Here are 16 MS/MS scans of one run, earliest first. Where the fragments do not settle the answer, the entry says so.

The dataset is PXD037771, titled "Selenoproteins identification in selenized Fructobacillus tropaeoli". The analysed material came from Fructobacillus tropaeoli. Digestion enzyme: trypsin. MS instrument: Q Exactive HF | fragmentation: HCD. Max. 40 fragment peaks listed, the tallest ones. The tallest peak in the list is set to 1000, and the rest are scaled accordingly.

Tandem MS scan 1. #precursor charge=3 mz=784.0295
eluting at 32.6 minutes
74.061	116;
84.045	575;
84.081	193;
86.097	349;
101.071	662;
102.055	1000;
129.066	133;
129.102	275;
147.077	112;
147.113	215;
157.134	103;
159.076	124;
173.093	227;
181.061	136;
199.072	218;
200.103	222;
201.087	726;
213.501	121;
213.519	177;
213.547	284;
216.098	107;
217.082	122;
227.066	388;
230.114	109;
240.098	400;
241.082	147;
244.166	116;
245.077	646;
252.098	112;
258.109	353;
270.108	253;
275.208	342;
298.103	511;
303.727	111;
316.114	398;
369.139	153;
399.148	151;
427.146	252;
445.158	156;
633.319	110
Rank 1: EDAEQEQTTAQAALTENEDKK as its M+1 isotope
Probability correct: 0.90
Cleavages seen: 6 of 20
Neutral mass: 2349.067 Da (M+1 peak)
Interpreted peaks:
102.055: a1
201.087: internal AE
101.071: immonium Q
245.077: b2
84.045: immonium E-H2O
298.103: b3-H2O
240.098: internal EQ-H2O
316.114: b3
227.066: b2-H2O
258.109: internal EQ
86.097: immonium L/I
275.208: y2
129.102: y1-H2O
427.146: b4-H2O
173.093: internal TA
200.103: internal AQ
147.113: y1
84.081: immonium K-NH3
445.158: b4
217.082: a2
74.061: y1²⁺
633.319: y5
230.114: internal QT

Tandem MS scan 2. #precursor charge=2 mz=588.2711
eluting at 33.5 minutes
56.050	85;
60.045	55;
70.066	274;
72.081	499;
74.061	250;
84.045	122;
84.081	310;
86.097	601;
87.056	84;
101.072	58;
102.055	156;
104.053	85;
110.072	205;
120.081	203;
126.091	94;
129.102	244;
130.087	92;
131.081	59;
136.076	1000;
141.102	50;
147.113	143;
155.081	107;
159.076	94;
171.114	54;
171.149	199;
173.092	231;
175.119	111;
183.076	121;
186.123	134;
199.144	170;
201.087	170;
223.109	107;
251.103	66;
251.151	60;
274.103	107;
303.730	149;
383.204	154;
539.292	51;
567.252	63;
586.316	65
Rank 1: EAYSGEGVHIN
Probability correct: 0.45
Next best: anything else, 0.55
Neutral mass: 1174.528 Da
Interpreted peaks:
136.076: immonium Y
86.097: immonium L/I
72.081: immonium V
173.092: a2
110.072: immonium H
201.087: b2
102.055: a1
383.204: y3
84.045: immonium E-H2O
183.076: b2-H2O
274.103: internal SGE
223.109: internal YS-CO
87.056: immonium N
251.103: internal YS
251.151: internal HI
60.045: immonium S
539.292: y5

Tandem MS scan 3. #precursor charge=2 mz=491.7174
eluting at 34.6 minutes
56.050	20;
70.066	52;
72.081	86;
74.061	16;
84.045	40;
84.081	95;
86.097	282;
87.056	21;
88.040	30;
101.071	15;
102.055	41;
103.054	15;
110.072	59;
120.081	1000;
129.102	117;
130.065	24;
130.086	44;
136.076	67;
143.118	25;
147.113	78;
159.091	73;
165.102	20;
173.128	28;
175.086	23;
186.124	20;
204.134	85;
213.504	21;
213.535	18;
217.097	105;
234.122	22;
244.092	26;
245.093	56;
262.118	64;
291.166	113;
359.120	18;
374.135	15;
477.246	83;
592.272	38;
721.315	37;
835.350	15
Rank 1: FNEDWSGK
Probability correct: 0.99
Precursor error: +1.1 ppm
Cleavages seen: 7 of 7
Neutral mass: 981.420 Da
Interpreted peaks:
120.081: immonium F
129.102: y1-H2O
291.166: y3
84.081: immonium K-NH3
204.134: y2
477.246: y4
147.113: y1
159.091: immonium W
262.118: b2
245.093: b2-NH3
130.086: y1-NH3
102.055: immonium E
84.045: immonium E-H2O
592.272: y5
721.315: y6
88.040: immonium D
244.092: internal NE
234.122: a2
87.056: immonium N
186.124: y2-H2O
359.120: internal NED
835.350: y7
374.135: b3-NH3

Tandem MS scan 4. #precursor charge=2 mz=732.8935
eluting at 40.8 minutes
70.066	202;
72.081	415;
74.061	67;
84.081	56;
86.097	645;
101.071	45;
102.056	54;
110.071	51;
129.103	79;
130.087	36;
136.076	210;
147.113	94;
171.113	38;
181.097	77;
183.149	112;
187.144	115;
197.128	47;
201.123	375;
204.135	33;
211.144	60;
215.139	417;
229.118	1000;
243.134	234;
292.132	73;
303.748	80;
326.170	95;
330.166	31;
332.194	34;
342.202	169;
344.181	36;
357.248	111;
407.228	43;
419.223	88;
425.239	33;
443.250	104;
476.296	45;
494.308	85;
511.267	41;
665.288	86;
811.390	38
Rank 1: VEITPLSDDHPIK as its M+1 isotope
Probability correct: 0.99
Cleavages seen: 7 of 12
Neutral mass: 1463.772 Da (M+1 peak)
Interpreted peaks:
229.118: b2
86.097: immonium L/I
215.139: internal IT
72.081: immonium V
201.123: a2
243.134: internal EI
70.066: immonium P
342.202: b3
187.144: internal IT-CO
183.149: internal PL-CO
357.248: y3
443.250: b4
326.170: internal EIT-H2O
147.113: y1
665.288: internal PLSDDH
494.308: y4
129.103: y1-H2O
74.061: immonium T
211.144: internal PL
84.081: immonium K-NH3
102.056: immonium E
110.071: immonium H
197.128: internal IT-H2O
476.296: y4-H2O
511.267: y9²⁺
811.390: y7
130.087: y1-NH3
344.181: internal EIT
425.239: b4-H2O

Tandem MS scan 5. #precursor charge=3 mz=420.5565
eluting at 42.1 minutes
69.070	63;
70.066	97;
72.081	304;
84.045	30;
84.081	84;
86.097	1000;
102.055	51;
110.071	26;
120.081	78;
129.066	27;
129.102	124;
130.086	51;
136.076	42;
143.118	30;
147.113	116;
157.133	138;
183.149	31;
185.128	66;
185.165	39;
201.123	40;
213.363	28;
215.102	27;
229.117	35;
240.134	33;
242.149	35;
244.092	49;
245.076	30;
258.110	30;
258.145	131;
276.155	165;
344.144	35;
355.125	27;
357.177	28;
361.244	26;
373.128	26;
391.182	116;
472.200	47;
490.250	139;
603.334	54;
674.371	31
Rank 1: VEDAGIAIVDEK as its M+1 isotope
Probability correct: 0.99
Cleavages seen: 9 of 11
Neutral mass: 1258.648 Da (M+1 peak)
Interpreted peaks:
86.097: immonium L/I
72.081: immonium V
276.155: y2
490.250: y4
157.133: internal IA-CO
258.145: y2-H2O
129.102: y1-H2O
147.113: y1
391.182: y3
84.081: immonium K-NH3
185.128: internal IA
603.334: y5
102.055: immonium E
130.086: y1-NH3
244.092: internal DAG
472.200: b5
201.123: a2
344.144: b3
242.149: internal AGI
229.117: b2
674.371: y6
245.076: internal ED
84.045: immonium E-H2O
357.177: internal DAGI
129.066: internal AG
215.102: internal VD

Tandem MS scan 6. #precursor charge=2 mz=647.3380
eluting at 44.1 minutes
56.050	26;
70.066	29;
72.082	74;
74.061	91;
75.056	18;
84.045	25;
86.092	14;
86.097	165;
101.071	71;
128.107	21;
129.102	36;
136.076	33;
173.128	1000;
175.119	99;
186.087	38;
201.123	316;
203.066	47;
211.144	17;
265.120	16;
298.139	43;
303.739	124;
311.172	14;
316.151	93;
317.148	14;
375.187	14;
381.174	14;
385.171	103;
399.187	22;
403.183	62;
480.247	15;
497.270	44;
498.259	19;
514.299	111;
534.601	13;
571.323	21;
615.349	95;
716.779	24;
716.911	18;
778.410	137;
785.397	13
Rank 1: TVDSIYTPIER
Probability correct: 0.99
Precursor error: +0.2 ppm
Cleavages seen: 7 of 10
Neutral mass: 1292.661 Da
Interpreted peaks:
173.128: a2
201.123: b2
86.097: immonium L/I
778.410: y6
514.299: y4
385.171: b4-H2O
175.119: y1
615.349: y5
316.151: b3
74.061: a1
72.082: immonium V
403.183: b4
203.066: internal DS
497.270: y4-NH3
298.139: b3-H2O
136.076: immonium Y
70.066: immonium P
84.045: immonium E-H2O
498.259: b5-H2O
211.144: internal PI
265.120: internal YT
375.187: a4

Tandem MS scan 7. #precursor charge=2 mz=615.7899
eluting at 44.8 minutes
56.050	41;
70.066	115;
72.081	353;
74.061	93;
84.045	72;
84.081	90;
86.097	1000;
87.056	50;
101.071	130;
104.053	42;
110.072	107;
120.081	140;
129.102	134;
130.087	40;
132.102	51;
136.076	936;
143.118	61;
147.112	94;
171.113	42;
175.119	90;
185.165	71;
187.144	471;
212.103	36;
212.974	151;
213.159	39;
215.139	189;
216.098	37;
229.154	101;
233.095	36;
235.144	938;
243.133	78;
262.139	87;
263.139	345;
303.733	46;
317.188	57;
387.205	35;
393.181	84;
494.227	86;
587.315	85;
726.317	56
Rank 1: YVIETMTMDK
Probability correct: 0.85
Next best: anything else, 0.15
Precursor error: -1.6 ppm
Cleavages seen: 6 of 9
Neutral mass: 1229.565 Da
Interpreted peaks:
86.097: immonium L/I
235.144: a2
136.076: immonium Y
72.081: immonium V
263.139: b2
215.139: internal IE-CO
129.102: y1-H2O
147.112: y1
74.061: immonium T
84.081: immonium K-NH3
262.139: y2
494.227: y4
393.181: y3
243.133: internal IE
84.045: immonium E-H2O
185.165: internal VI-CO
726.317: y6
104.053: immonium M
130.087: y1-NH3
213.159: internal VI
233.095: internal TM

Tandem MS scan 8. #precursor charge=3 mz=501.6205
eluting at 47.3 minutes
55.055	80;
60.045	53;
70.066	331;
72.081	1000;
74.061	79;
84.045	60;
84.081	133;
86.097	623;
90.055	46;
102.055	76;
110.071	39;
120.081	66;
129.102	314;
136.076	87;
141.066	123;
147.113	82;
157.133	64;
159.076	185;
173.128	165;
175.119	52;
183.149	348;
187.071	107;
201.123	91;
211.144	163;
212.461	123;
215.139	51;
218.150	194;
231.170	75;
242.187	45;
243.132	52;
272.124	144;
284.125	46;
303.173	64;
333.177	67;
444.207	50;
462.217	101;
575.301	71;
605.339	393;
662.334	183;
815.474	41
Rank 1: LKIEVGTVSLEDAK as its M+1 isotope
Probability correct: 0.99
Cleavages seen: 7 of 13
Neutral mass: 1501.840 Da (M+1 peak)
Interpreted peaks:
72.081: immonium V
86.097: immonium L/I
129.102: y1-H2O
218.150: y2
159.076: internal GT
662.334: y6
84.081: immonium K-NH3
141.066: internal GT-H2O
187.071: internal DA
462.217: y4
201.123: y2-NH3
147.113: y1
74.061: y1²⁺
102.055: immonium E
575.301: y5
333.177: y3
84.045: immonium E-H2O
60.045: immonium S
243.132: internal IE
215.139: internal IE-CO
444.207: y4-H2O
242.187: b2

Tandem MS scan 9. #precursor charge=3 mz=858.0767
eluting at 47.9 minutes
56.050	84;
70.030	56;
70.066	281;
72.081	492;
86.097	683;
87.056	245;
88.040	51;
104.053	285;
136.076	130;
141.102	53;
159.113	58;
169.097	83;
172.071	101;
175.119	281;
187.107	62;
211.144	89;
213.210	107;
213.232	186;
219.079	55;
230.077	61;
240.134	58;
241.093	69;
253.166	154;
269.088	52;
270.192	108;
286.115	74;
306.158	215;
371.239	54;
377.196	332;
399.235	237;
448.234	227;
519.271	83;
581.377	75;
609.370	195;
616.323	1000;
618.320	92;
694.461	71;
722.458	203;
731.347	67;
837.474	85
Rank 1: VREPLIDMNGNNGSIDNDPAAAMR as its M+2 isotope
Probability correct: 0.85
Next best: anything else, 0.15
Cleavages seen: 7 of 23
Neutral mass: 2571.208 Da (M+2 peak)
Interpreted peaks:
616.323: y6
86.097: immonium L/I
72.081: immonium V
377.196: y3
104.053: immonium M
70.066: immonium P
175.119: y1
87.056: immonium N
448.234: y4
306.158: y2
172.071: internal NG
211.144: internal PL
519.271: y5
169.097: internal PA
286.115: internal NGN
731.347: y7
230.077: internal DN
240.134: internal PAA
141.102: internal PA-CO
88.040: immonium D

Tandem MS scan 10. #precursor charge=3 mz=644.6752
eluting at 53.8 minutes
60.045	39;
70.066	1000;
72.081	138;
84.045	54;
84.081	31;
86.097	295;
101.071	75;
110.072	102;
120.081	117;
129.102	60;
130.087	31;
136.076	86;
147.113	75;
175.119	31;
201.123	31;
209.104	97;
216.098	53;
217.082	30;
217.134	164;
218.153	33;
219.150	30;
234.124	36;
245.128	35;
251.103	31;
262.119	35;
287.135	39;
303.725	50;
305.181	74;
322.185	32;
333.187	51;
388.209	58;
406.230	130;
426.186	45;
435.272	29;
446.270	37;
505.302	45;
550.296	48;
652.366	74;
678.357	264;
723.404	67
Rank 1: HALIDAGPFASQAFVTSAK as its M+1 isotope
Probability correct: 0.99
Cleavages seen: 13 of 18
Neutral mass: 1931.004 Da (M+1 peak)
Interpreted peaks:
70.066: immonium P
86.097: immonium L/I
678.357: b7
217.134: internal PF-CO
72.081: immonium V
406.230: y4
120.081: immonium F
110.072: immonium H
209.104: b2
101.071: immonium Q
147.113: y1
652.366: y6
305.181: y3
723.404: y7
129.102: y1-H2O
388.209: b8²⁺
84.045: immonium Q-NH3
216.098: internal SQ
550.296: b5
505.302: y5
60.045: immonium S
287.135: internal ASQ
245.128: internal PF
218.153: y2
322.185: b3
84.081: immonium K-NH3
130.087: y1-NH3
201.123: y2-NH3
435.272: b4

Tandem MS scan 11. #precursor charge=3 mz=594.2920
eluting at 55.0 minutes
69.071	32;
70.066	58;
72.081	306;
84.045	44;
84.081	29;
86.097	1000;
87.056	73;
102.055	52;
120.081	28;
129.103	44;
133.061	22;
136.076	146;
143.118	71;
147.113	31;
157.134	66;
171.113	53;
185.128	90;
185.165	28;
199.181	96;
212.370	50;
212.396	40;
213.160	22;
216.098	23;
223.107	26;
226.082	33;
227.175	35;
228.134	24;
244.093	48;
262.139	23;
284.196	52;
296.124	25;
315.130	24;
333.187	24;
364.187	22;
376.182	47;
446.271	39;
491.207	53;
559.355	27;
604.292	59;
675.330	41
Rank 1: VADTSYLINEALDNDK
Probability correct: 0.90
Precursor error: +0.8 ppm
Cleavages seen: 7 of 15
Neutral mass: 1779.854 Da
Interpreted peaks:
86.097: immonium L/I
72.081: immonium V
136.076: immonium Y
199.181: internal LI-CO
185.128: internal AL
87.056: immonium N
143.118: a2
157.134: internal AL-CO
604.292: y5
171.113: b2
491.207: y4
102.055: immonium E
244.093: internal NE
376.182: y3
129.103: y1-H2O
84.045: immonium E-H2O
675.330: y6
227.175: internal LI
226.082: internal NE-H2O
147.113: y1
84.081: immonium K-NH3
228.134: internal IN
315.130: internal NEA
262.139: y2
216.098: internal NE-CO
364.187: internal SYL

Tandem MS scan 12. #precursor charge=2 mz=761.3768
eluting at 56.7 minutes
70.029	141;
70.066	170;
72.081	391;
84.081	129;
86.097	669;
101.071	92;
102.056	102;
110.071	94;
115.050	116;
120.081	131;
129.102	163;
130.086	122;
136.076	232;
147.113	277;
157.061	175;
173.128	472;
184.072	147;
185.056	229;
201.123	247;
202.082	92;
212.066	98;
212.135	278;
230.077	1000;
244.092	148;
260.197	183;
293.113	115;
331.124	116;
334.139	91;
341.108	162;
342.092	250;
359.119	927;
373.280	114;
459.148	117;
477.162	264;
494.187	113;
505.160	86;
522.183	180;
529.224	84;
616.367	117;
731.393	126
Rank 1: NN[Deamidated]EYVGIDQDILK
Probability correct: 0.80
Next best: N[Deamidated]NEYVGIDQDILK, 0.20
Neutral mass: 1520.739 Da
Interpreted peaks for the first candidate:
230.077: b2
359.119: b3
86.097: immonium L/I
72.081: immonium V
147.113: y1
342.092: b3-NH3
136.076: immonium Y
260.197: y2
522.183: b4
129.102: y1-H2O
341.108: b3-H2O
244.092: internal DQ
84.081: immonium K-NH3
731.393: y6
130.086: y1-NH3
616.367: y5
331.124: a3
293.113: internal EY
373.280: y3
494.187: a4
102.056: immonium E
212.066: b2-H2O
202.082: a2
101.071: immonium Q
505.160: b4-NH3

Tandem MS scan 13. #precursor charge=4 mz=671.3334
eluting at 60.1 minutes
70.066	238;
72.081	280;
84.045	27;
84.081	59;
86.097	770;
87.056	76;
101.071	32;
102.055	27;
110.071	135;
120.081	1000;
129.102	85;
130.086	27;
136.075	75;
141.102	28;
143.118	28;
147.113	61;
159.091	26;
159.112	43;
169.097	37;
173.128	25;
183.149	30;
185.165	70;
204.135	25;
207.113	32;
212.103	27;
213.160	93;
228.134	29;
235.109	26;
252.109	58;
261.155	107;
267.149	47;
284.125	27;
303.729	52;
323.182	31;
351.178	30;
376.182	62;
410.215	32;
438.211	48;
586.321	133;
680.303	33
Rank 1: NPASHDSLFFSVGGHPAFNLPLDGGK as its M+1 isotope
Probability correct: 0.60
Next best: anything else, 0.40
Neutral mass: 2681.304 Da (M+1 peak)
Interpreted peaks:
120.081: immonium F
86.097: immonium L/I
72.081: immonium V
70.066: immonium P
110.071: immonium H
586.321: y6
261.155: y3
129.102: y1-H2O
87.056: a1
376.182: y4
147.113: y1
84.081: immonium K-NH3
252.109: internal GGH
169.097: internal PA
207.113: internal FS-CO
351.178: internal VGGH
228.134: internal NL
141.102: internal PA-CO
212.103: b2
130.086: y1-NH3
235.109: internal FS
204.135: y2

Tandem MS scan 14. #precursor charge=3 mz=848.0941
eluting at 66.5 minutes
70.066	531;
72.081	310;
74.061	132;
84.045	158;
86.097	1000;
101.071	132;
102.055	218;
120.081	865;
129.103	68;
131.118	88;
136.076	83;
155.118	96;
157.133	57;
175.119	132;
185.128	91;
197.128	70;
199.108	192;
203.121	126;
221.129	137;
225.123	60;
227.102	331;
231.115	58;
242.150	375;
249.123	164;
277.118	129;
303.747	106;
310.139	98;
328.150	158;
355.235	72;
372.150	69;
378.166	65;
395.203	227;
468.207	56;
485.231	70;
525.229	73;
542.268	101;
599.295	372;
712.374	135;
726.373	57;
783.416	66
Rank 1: LQLNDAALTFEPETSQALGFGYR as its M+1 isotope
Probability correct: 0.90
Cleavages seen: 9 of 22
Neutral mass: 2541.260 Da (M+1 peak)
Interpreted peaks:
86.097: immonium L/I
120.081: immonium F
70.066: immonium P
242.150: b2
599.295: y5
227.102: internal EP
395.203: y3
102.055: immonium E
199.108: internal EP-CO
249.123: internal TF
84.045: immonium E-H2O
328.150: internal PET
221.129: internal TF-CO
712.374: y6
101.071: immonium Q
175.119: y1
74.061: immonium T
277.118: internal FE
542.268: y4
310.139: internal PET-H2O
185.128: internal AL
136.076: immonium Y
355.235: b3
372.150: internal NDAA
783.416: y7
378.166: internal TFE
225.123: b2-NH3
231.115: internal TF-H2O
726.373: b7
157.133: internal AL-CO

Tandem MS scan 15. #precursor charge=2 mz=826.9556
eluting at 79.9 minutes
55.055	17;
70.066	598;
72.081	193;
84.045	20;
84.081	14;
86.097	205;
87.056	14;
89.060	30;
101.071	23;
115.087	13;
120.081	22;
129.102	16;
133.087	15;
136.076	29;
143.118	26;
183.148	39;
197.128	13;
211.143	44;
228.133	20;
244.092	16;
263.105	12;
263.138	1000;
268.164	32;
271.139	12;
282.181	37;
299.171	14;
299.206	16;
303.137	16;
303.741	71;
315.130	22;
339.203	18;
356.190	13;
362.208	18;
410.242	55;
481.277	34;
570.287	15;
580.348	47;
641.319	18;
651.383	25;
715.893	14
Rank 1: GIPLAQAVADQLNVPF
Probability correct: 0.40
Next best: anything else, 0.60
Neutral mass: 1651.897 Da
Interpreted peaks:
263.138: y2
70.066: immonium P
86.097: immonium L/I
72.081: immonium V
410.242: internal PLAQ
580.348: b6
211.143: internal IP
183.148: internal IP-CO
282.181: internal PLA
481.277: internal PLAQA
268.164: b3
143.118: a2
651.383: b7
101.071: immonium Q
315.130: internal ADQ
120.081: immonium F
228.133: internal LN
84.045: immonium Q-NH3
362.208: y3
244.092: internal DQ
87.056: immonium N
299.171: internal QAV
197.128: internal VP
271.139: internal AQA

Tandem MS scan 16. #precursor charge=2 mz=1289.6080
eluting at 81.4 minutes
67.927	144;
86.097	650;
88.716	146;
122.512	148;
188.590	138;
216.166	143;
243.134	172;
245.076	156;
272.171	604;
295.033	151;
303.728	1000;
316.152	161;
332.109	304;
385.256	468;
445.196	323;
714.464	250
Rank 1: LSDELESEIEALLDGDGYEDLPR
Probability correct: 0.55
Next best: anything else, 0.45
Neutral mass: 2577.201 Da
Interpreted peaks:
86.097: immonium L/I
272.171: y2
385.256: y3
445.196: b4
332.109: internal SDE
243.134: internal EL
316.152: b3
245.076: internal DE